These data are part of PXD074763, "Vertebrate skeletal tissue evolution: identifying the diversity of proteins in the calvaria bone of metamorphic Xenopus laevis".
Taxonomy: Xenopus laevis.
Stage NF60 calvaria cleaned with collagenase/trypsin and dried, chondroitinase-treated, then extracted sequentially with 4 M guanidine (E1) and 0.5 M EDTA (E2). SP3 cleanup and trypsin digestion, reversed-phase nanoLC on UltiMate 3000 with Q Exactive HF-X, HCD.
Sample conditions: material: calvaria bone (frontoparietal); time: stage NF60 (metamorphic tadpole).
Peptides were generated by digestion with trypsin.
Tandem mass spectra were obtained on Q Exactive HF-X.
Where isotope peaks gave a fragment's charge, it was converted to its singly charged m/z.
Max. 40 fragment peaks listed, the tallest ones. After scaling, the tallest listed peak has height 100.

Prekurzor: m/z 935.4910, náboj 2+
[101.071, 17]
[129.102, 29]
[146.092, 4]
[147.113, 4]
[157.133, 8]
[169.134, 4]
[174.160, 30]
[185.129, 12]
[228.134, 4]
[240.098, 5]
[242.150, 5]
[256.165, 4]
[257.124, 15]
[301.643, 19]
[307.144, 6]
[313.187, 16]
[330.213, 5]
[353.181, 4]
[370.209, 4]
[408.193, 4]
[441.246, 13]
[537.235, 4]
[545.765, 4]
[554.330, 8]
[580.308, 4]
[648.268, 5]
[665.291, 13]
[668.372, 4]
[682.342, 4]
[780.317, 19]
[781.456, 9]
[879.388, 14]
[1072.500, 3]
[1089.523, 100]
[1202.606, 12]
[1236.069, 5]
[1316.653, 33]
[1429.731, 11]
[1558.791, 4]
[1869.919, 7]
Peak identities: y1 +K = 147.11; y2 +C(cam) = 307.14; y3 +T = 408.19; y4 +E = 537.24; y5 +Q = 665.29; y6 +D = 780.32; y7 +V = 879.39; y9 +PI = 1089.52; y10 +L = 1202.61; y11 +N = 1316.65; y12 +I = 1429.73; b2 +AL = 185.13; b3 +Q = 313.19; b4 +Q = 441.25; b5 +I = 554.33; b6 +N = 668.37; b7 +L = 781.46; y1-H2O = 129.10; y5-NH3 = 648.27; y9-NH3 = 1072.50; a2 = 157.13; internal IN = 228.13; internal LQ = 242.15; internal QQ = 257.12; internal LQQ = 370.21; internal PIVDQE = 682.34; immonium Q = 101.07
Possible peptides: {"ALQQINLPIVDQETC(cam)K": 0.99}
PTMs: carbamidomethylation on C15; Molecular formula: C80H136N22O27S; Monoisotopic mass: 1868.9666 Da; Error: +0.5 ppm; Share of listed intensity explained: 79%; Measured neutral mass: 1868.967 Da; Residues whose order the peaks leave open: A1-L2, P8-I9